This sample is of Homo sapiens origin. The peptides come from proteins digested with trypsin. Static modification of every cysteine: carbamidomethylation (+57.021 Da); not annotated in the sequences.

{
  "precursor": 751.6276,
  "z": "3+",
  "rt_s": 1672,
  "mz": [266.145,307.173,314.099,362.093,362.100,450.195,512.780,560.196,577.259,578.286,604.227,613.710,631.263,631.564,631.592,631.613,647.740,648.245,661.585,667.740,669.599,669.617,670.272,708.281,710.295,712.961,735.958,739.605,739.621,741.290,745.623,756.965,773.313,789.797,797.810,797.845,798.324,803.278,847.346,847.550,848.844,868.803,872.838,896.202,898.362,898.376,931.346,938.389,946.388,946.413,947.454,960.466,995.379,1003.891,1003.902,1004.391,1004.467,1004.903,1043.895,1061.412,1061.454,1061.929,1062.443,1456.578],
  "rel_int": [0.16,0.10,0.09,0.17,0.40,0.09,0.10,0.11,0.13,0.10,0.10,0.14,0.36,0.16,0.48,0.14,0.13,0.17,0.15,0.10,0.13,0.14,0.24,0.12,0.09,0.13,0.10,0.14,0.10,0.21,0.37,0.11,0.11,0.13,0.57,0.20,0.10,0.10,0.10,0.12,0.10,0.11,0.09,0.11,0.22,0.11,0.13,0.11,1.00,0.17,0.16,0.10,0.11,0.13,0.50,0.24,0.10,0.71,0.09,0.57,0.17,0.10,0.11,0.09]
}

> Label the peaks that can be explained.
m/z 604.227: y8++
m/z 647.740: y9++
m/z 797.810: y11++
m/z 847.346: y12++
m/z 946.388: y14++
m/z 631.263: y14+++
m/z 1003.902: y15++
m/z 669.599: y15+++
m/z 1061.412: y16++
m/z 362.100: b3
m/z 560.196: b5
m/z 773.313: b7
m/z 995.379: y15-NH3++
m/z 745.623: precursor-H2O+++
m/z 631.592: y14+++ isotope
m/z 648.245: y9++ isotope

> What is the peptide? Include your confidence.
MDDPTVNWSNERY[Phospho]EECK
Probability: 98%